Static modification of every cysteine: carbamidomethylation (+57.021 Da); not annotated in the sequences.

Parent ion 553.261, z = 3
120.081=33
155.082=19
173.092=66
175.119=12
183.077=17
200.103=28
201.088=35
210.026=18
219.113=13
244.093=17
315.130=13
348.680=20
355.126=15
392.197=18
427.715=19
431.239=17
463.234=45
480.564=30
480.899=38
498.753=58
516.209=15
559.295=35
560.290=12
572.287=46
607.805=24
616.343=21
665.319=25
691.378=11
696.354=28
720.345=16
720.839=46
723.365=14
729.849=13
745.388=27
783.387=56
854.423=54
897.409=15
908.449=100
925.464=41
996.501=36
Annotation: a2 at 173.09, y10++ at 498.75, y7 at 783.39, y8 at 854.42, y11++ at 572.29, y14-NH3++ at 720.84, y9++ at 463.23, y9 at 925.46, y10 at 996.50, b2 at 201.09, y5 at 559.30, immonium F at 120.08, y6 at 696.35, y13++ at 665.32, y12++ at 607.81, y6++ at 348.68, y8++ at 427.72, y7++ at 392.20, internal-QD at 244.09, y4 at 431.24, b2-H2O at 183.08, y14-H2O++ at 720.35, internal-AF at 219.11, internal-QDA at 315.13, y1 at 175.12
Suggested sequence: AEQDAFAAASHQNAAR [0.99]
Mods: none | Bond coverage: 12 of 15 | Neutral mass: 1656.761 Da | Stretches of unproven order: A1-E2, N13-A15

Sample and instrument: Digestion of the proteins employed trypsin. Setup: Q Exactive, HCD.